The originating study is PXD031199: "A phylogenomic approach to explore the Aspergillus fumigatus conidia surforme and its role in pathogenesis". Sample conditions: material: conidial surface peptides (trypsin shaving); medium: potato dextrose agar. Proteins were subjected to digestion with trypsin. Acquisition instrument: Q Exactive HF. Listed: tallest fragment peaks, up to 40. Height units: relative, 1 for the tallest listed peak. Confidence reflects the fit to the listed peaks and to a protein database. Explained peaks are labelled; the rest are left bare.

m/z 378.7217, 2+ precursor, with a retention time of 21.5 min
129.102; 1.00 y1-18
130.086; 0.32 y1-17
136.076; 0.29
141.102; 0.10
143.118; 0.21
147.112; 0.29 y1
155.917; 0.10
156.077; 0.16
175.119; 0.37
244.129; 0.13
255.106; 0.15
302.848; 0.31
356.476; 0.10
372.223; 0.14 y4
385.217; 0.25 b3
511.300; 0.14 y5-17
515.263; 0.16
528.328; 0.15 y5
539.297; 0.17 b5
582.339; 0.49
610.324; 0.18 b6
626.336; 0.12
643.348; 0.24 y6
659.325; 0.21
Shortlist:
1) LDRPGAK (prob. 99%)
Mods: none
Precursor mass error: -0.2 ppm
Explained intensity: 50%
Bond coverage: 5 of 6
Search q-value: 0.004